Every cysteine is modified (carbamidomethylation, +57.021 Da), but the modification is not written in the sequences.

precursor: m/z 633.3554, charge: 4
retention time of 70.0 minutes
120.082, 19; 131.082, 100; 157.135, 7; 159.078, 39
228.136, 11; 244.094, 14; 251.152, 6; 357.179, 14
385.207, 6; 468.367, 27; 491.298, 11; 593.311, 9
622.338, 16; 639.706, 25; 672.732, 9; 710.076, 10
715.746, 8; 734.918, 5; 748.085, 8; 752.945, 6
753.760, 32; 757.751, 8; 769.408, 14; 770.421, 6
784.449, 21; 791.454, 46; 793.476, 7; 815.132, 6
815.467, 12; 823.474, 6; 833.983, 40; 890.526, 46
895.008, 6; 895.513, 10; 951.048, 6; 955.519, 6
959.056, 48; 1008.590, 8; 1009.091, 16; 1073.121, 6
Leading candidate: SALNEVHLVVMRLLSVFMSRTK - 99%
Modifications: none | Elemental formula: C112H192N32O30S2 | Calculated monoisotopic mass: 2529.3924 Da | Error: +0.1 ppm | Explained intensity: 83% | Bonds covered: 14 of 21 | Precursor neutral mass: 2529.392 Da | Order not fixed by the main ion series: M11-L14, S15-V16, S19-K22
Peak identities: 120.082 immonium F, 131.082 a2, 159.078 b2, 228.136 internal-LN, 244.094 internal-NE, 251.152 internal-HL, 357.179 internal-LNE, 385.207 y6 2+, 491.298 y4, 622.338 y5, 639.706 y16 3+, 672.732 y17 3+, 715.746 y18 3+, 734.918 y12 2+, 753.760 y19 3+, 769.408 y6, 784.449 y13 2+, 791.454 y20 3+, 815.132 y21 3+, 815.467 y21 3+ iso1, 833.983 y14 2+, 890.526 y15 2+, 955.519 y8, 959.056 y16 2+, 1008.590 y17 2+, 1009.091 y17 2+ iso1, 1073.121 y18 2+

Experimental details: Protease for the digest: trypsin. The measurements used Orbitrap Exploris 480 as the mass spectrometer and HCD for fragmentation.